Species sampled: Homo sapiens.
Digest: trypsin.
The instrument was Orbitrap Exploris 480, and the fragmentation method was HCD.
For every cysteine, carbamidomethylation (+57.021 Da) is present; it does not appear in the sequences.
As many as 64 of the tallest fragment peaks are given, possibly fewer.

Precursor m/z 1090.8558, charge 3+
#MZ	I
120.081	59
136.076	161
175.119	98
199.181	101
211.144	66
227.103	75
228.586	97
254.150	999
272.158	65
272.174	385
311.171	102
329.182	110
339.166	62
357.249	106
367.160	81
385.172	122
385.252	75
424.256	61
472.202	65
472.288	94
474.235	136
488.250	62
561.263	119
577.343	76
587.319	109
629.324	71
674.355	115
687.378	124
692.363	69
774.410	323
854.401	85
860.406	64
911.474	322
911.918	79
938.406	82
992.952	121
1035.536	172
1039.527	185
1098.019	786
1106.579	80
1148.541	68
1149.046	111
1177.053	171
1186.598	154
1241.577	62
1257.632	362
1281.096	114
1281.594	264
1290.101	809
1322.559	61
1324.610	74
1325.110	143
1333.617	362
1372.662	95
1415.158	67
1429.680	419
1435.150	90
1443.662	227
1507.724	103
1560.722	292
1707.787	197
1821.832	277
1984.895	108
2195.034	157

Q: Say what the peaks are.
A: y1 at 175.119; y2 at 272.174; y4 at 472.288; y6 at 687.378; y7 at 774.410; y8 at 911.474; y9 at 1039.527; y10 at 1186.598; y11 at 1257.632; y11 2+ at 629.324; y12 at 1372.662; y13 at 1429.680; y14 at 1560.722; y15 at 1707.787; y15 2+ at 854.401; y16 at 1821.832; y17 at 1984.895; y17 2+ at 992.952; y19 at 2195.034; y19 2+ at 1098.019; y20 2+ at 1148.541; y21 2+ at 1177.053; y22 2+ at 1241.577; y23 2+ at 1290.101; y24 2+ at 1333.617; y25 2+ at 1415.158; b3 at 272.158; b7 at 692.363; b27 2+ at 1443.662; y23-H2O 2+ at 1281.096; y23-NH3 2+ at 1281.594; y24-H2O 2+ at 1324.610; y24-NH3 2+ at 1325.110; b3-H2O at 254.150; b5-H2O at 424.256; b6-H2O at 587.319; b7-H2O at 674.355; b27-NH3 2+ at 1435.150; internal PL at 211.144; internal PE at 227.103; internal QSI-H2O at 311.171; internal QSI at 329.182; internal PEGT at 385.172; internal PLYN at 488.250; imm. F at 120.081; imm. Y at 136.076; y20 2+ isotope at 1149.046

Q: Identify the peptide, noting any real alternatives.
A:
- GTLIGYSPEGTPLYNFMGDAFQHSSQSIPR	99%

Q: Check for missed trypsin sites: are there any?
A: The peptide contains none.